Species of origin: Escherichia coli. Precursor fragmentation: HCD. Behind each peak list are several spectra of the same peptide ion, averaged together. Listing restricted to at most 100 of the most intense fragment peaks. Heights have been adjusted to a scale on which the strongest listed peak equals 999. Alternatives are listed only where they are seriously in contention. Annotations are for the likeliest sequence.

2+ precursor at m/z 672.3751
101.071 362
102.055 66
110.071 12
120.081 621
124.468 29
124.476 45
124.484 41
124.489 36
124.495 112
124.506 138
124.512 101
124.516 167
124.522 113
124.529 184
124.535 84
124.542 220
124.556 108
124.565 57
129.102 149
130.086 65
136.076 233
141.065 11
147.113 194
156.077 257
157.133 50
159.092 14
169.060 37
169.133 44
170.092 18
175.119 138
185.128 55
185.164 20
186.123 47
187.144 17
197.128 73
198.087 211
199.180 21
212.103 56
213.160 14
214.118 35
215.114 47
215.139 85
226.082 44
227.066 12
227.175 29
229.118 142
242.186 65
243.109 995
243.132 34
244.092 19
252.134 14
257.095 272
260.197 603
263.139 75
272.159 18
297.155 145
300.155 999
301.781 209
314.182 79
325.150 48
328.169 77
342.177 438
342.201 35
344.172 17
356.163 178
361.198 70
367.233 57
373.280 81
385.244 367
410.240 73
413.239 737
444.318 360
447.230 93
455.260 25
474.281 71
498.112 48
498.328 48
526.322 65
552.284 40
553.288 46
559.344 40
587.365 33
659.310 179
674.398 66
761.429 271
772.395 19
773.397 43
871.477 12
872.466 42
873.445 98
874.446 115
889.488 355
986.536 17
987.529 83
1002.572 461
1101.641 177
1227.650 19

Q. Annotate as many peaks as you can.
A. 175.119 = y1 +R | 361.198 = y2 +W | 474.281 = y3 +L | 587.365 = y4 +I | 674.398 = y5 +S | 761.429 = y6 +S | 889.488 = y7 +Q | 1002.572 = y8 +L | 1101.641 = y9 +V | 243.109 = b2 +[Carbamidomethyl]-AN | 342.177 = b3 +V | 455.260 = b4 +L | 344.172 = y2-NH3 | 871.477 = y7-H2O | 872.466 = y7-NH3 | 226.082 = b2-NH3 | 325.150 = b3-NH3 | 101.071 = a1 | 215.114 = a2 | 314.182 = a3 | 159.092 = immonium W

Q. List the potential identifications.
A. [Carbamidomethyl]-ANVLQSSILWR
Match confidence: 99%

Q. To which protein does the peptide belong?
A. 3-isopropylmalate dehydrogenase (leuB, P30125), residues 196 to 206.